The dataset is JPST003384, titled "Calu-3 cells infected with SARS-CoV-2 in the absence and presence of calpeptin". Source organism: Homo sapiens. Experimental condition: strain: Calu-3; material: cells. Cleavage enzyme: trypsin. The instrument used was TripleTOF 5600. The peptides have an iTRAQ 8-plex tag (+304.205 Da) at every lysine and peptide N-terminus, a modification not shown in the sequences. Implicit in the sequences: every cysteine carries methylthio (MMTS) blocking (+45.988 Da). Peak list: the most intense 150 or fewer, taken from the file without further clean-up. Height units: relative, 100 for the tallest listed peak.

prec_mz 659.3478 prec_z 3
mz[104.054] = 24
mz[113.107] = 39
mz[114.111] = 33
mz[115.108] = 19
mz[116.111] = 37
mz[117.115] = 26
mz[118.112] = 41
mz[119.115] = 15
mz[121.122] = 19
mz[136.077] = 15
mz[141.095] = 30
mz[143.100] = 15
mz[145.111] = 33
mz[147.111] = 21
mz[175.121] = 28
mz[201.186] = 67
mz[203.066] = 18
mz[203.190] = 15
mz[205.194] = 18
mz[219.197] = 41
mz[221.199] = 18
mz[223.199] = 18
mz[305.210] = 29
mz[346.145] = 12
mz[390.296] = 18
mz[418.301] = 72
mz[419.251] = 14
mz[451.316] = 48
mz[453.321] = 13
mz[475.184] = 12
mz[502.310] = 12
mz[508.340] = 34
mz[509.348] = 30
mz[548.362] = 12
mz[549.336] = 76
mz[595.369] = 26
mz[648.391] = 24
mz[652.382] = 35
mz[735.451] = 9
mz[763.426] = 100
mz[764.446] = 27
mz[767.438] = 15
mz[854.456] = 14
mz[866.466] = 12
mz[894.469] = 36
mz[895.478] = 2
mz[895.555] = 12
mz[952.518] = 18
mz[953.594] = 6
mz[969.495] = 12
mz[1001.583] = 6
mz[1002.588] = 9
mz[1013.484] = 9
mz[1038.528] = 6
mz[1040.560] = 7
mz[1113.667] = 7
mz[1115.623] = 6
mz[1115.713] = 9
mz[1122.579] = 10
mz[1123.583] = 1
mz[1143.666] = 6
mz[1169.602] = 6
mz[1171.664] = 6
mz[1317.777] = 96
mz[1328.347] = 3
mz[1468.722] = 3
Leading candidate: IMVDMLDSDGSGK [99%]
Modifications: only the fixed ones
Theoretical neutral mass: 1975.0216 Da
Precursor mass error: -0.0 ppm
Backbone bonds with an ion: 10 of 12
Protein match: Calpain-2 catalytic subunit (CAPN2, P17655)
Organism: Homo sapiens
Neutral mass: 1975.022 Da
Fragment matches: b4 = 763.426; b2 = 549.336; b1 = 418.301; y1 = 451.316; tag reporter = 118.112; tag reporter = 113.107; tag reporter = 116.111; b5 = 894.469; y4 = 652.382; y2 = 508.340; tag reporter = 114.111; intact tag = 305.210; y3 = 595.369; tag reporter = 117.115; M immonium = 104.054; tag reporter = 115.108; tag reporter = 121.122; a1 = 390.296; DS internal = 203.066; tag reporter = 119.115; y6 = 854.456; MVD internal = 346.145; DMLD internal = 475.184; y7 = 969.495; b7 = 1122.579; b11 = 1468.722; b5 isotope = 895.478; b7 isotope = 1123.583